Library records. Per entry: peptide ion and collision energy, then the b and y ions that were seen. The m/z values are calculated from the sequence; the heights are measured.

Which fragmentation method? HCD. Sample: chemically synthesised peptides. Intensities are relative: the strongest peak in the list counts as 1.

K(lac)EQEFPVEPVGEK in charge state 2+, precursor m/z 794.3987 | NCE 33
1258.631 = 0.120 = y_11
1130.573 = 0.164 = y_10
1001.530 = 0.372 = y_9
854.462 = 0.990 = y_8
757.409 = 0.070 = y_7
734.336 = 0.082 = b_5
658.341 = 0.126 = y_6
587.267 = 0.177 = b_4
529.298 = 1.000 = y_5
458.225 = 0.251 = b_3
427.735 = 0.086 = y_8^2+
333.177 = 0.193 = y_3
330.166 = 0.357 = b_2
147.113 = 0.203 = y_1

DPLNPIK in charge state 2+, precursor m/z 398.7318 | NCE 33
681.429 = 0.083 = y_6
650.351 = 0.014 = b_6
584.377 = 0.475 = y_5
537.267 = 0.032 = b_5
471.293 = 0.537 = y_4
440.214 = 0.150 = b_4
357.250 = 1.000 = y_3
341.218 = 0.330 = y_6^2+
326.171 = 0.121 = b_3
260.197 = 0.163 = y_2
213.087 = 0.289 = b_2
147.113 = 0.648 = y_1

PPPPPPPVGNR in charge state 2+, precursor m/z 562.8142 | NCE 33
583.324 = 1.000 = b_6
486.271 = 0.087 = b_5
389.218 = 0.015 = b_4
292.166 = 0.089 = b_3
195.113 = 0.027 = b_2
175.119 = 0.059 = y_1

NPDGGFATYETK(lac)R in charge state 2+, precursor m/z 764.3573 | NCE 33
1316.612 = 0.525 = y_11
1201.585 = 1.000 = y_10
1144.563 = 0.290 = y_9
1087.542 = 0.362 = y_8
940.473 = 0.983 = y_7
869.436 = 0.979 = y_6
768.389 = 0.550 = y_5
707.336 = 0.216 = y_12^2+
677.302 = 0.077 = b_12^2+
605.325 = 0.292 = y_4
588.241 = 0.061 = b_6
476.283 = 0.254 = y_3
441.173 = 0.087 = b_5
384.151 = 0.048 = b_4
327.130 = 0.194 = b_3
212.103 = 0.316 = b_2
175.119 = 0.662 = y_1

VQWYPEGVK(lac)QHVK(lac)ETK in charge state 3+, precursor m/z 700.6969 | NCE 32
1523.806 = 0.033 = y_12
1297.711 = 0.024 = y_10
1141.621 = 0.112 = y_8
941.505 = 0.075 = y_7
843.938 = 0.253 = y_13^2+
813.446 = 0.109 = y_6
762.407 = 1.000 = y_12^2+
713.880 = 0.069 = y_11^2+
676.388 = 0.032 = y_5
649.359 = 0.244 = y_10^2+
577.319 = 0.132 = y_4
414.214 = 0.298 = b_3
377.203 = 0.033 = y_3
289.163 = 0.036 = y_4^2+
248.160 = 0.155 = y_2
228.134 = 0.551 = b_2
147.113 = 0.035 = y_1

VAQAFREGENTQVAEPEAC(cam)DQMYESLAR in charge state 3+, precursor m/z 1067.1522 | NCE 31
1698.710 = 0.088 = y_14
1630.782 = 0.285 = b_15
1569.667 = 1.000 = y_13
1501.739 = 0.081 = b_14
1472.615 = 0.088 = y_12
1430.702 = 0.110 = b_13
1343.572 = 0.141 = y_11
1331.634 = 0.039 = b_12
1272.535 = 0.583 = y_10
1231.539 = 0.025 = b_22^2+
1112.504 = 0.214 = y_9
1102.528 = 0.125 = b_10
997.477 = 0.026 = y_8
988.485 = 0.032 = b_9
885.377 = 0.181 = y_15^2+
869.419 = 0.254 = y_7
859.442 = 0.018 = b_8
849.859 = 0.035 = y_14^2+
785.337 = 0.812 = y_13^2+
751.373 = 0.037 = b_14^2+
738.378 = 0.325 = y_6
715.855 = 0.239 = b_13^2+
673.378 = 0.120 = b_6
666.321 = 0.354 = b_12^2+
602.291 = 0.092 = b_11^2+
575.315 = 0.157 = y_5
551.767 = 0.172 = b_10^2+
494.746 = 0.026 = b_9^2+
446.272 = 0.191 = y_4
370.208 = 0.020 = b_4
359.240 = 0.101 = y_3
299.171 = 0.162 = b_3
288.161 = 0.074 = y_5^2+
246.156 = 0.128 = y_2
175.119 = 0.184 = y_1
171.113 = 0.186 = b_2

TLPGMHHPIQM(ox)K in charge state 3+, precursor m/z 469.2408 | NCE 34
906.461 = 0.110 = y_7
769.403 = 0.211 = y_6
632.344 = 1.000 = y_5
596.292 = 0.790 = y_10^2+
547.765 = 0.474 = y_9^2+
535.291 = 0.137 = y_4
519.255 = 0.098 = y_8^2+
453.734 = 0.092 = y_7^2+
422.207 = 0.172 = y_3
316.675 = 0.370 = y_5^2+
294.148 = 0.411 = y_2
215.139 = 0.933 = b_2
147.113 = 0.659 = y_1

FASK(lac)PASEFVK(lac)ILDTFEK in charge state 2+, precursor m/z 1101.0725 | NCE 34
1695.884 = 1.000 = y_14
1677.873 = 0.093 = b_14
1598.831 = 0.140 = y_13
1527.794 = 0.303 = y_12
1440.762 = 0.120 = y_11
1311.719 = 0.358 = y_10
1164.651 = 0.314 = y_9
1065.583 = 0.622 = y_8
865.467 = 0.578 = y_7
848.446 = 0.193 = y_14^2+
752.383 = 0.646 = y_6
639.298 = 0.402 = y_5
603.314 = 0.093 = b_5
524.271 = 0.366 = y_4
506.261 = 0.159 = b_4
423.224 = 0.183 = y_3
306.145 = 0.141 = b_3
276.155 = 0.167 = y_2
219.113 = 0.751 = b_2
147.113 = 0.130 = y_1

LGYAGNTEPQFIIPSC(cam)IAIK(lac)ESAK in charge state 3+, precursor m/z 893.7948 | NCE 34
1404.716 = 0.073 = b_13
1291.632 = 0.128 = b_12
1178.548 = 0.603 = b_11
1031.479 = 0.963 = b_10
931.546 = 0.451 = y_8
903.421 = 0.103 = b_9
818.462 = 1.000 = y_7
806.368 = 0.637 = b_8
747.425 = 0.449 = y_6
677.325 = 0.060 = b_7
634.341 = 0.906 = y_5
576.278 = 0.086 = b_6
434.225 = 0.278 = y_4
405.213 = 0.101 = b_4
334.176 = 0.143 = b_3
305.182 = 0.329 = y_3
218.150 = 0.144 = y_2
171.113 = 0.065 = b_2
147.113 = 0.113 = y_1

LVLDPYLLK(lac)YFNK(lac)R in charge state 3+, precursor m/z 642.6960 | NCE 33
1225.694 = 0.126 = y_8
1112.610 = 0.336 = y_7
999.526 = 0.408 = y_6
814.471 = 0.134 = b_7
799.410 = 1.000 = y_5
701.387 = 0.225 = b_6
636.346 = 0.532 = y_4
500.267 = 0.065 = y_6^2+
489.278 = 0.188 = y_3
375.235 = 0.091 = y_2
213.160 = 0.220 = b_2
175.119 = 0.301 = y_1

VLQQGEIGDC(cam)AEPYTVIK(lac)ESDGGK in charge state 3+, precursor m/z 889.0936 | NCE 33
1365.690 = 0.987 = y_12
1268.637 = 0.209 = y_11
1105.573 = 0.794 = y_10
1004.526 = 0.533 = y_9
905.457 = 1.000 = y_8
792.373 = 0.966 = y_7
768.425 = 0.313 = b_7
683.348 = 0.141 = y_12^2+
655.341 = 0.273 = b_6
592.257 = 0.554 = y_6
463.215 = 0.505 = y_5
453.232 = 0.172 = y_8^2+
376.183 = 0.184 = y_4
341.218 = 0.180 = b_3
261.156 = 0.323 = y_3
213.160 = 0.182 = b_2
204.134 = 0.076 = y_2
147.113 = 0.639 = y_1

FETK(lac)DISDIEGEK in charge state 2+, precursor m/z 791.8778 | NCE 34
1306.637 = 0.309 = y_11
1205.590 = 0.295 = y_10
1005.474 = 1.000 = y_9
890.447 = 0.430 = y_8
777.362 = 0.723 = y_7
693.309 = 0.069 = b_5
690.330 = 0.198 = y_6
653.822 = 0.051 = y_11^2+
603.298 = 0.026 = y_10^2+
575.304 = 0.307 = y_5
462.219 = 0.361 = y_4
378.166 = 0.075 = b_3
333.177 = 0.443 = y_3
277.118 = 0.598 = b_2
276.155 = 0.044 = y_2
147.113 = 0.221 = y_1

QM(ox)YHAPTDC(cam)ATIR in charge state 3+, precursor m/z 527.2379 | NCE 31
960.388 = 0.020 = b_8
836.393 = 0.030 = y_7
744.313 = 0.008 = b_6
647.261 = 0.041 = b_5
576.224 = 0.069 = b_4
560.713 = 0.003 = b_9^2+
480.698 = 0.010 = b_8^2+
467.227 = 0.017 = y_8^2+
460.288 = 0.519 = y_4
389.251 = 0.394 = y_3
372.660 = 0.005 = b_6^2+
324.134 = 0.031 = b_5^2+
288.615 = 0.024 = b_4^2+
288.203 = 0.089 = y_2
276.101 = 0.083 = b_2
195.129 = 0.016 = y_3^2+
175.119 = 1.000 = y_1